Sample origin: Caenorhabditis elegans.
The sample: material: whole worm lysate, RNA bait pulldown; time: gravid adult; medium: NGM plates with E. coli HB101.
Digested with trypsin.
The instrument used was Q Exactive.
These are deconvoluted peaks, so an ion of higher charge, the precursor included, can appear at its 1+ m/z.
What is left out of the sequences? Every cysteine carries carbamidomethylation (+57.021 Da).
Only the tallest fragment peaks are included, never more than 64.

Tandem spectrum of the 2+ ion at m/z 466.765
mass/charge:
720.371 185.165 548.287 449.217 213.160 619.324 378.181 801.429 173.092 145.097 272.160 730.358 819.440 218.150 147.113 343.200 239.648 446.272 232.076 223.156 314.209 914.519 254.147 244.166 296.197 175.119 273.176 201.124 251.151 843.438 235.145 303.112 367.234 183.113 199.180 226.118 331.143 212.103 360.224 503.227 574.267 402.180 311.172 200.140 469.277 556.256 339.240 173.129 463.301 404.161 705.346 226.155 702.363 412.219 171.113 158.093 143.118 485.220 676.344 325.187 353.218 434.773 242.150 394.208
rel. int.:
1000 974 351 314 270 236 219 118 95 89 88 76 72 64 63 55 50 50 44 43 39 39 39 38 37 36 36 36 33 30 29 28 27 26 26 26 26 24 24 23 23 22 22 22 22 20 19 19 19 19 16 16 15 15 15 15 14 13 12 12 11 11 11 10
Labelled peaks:
- internal AV-CO, 143.118
- internal TA-CO, 145.097
- y1, 147.113
- internal AV, 171.113
- internal TA, 173.092
- a2, 185.165
- y2-H2O, 200.140
- y2-NH3, 201.124
- b2, 213.160
- y2, 218.150
- internal AC, 232.076
- internal AVA, 242.150
- internal VTA, 272.160
- b3-H2O, 296.197
- internal ACA, 303.112
- b3, 314.209
- internal VAC, 331.143
- internal TAVA, 343.200
- b4-H2O, 367.234
- y3, 378.181
- internal AVAC, 402.180
- y4, 449.217
- y5, 548.287
- y6, 619.324
- y7-H2O, 702.363
- y7, 720.371
- y8-H2O, 801.429
- y8, 819.440
Candidate sequences:
  LVTAVACAK	confident
Calculated monoisotopic mass: 931.5161 Da
Share of listed intensity explained: 82%
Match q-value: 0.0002
Source protein: Probable methylcrotonoyl-CoA carboxylase beta chain, mitochondrial (mccc-2, P34385)
Location: 470-478
Precursor neutral mass: 931.515 Da
Order taken from the database: none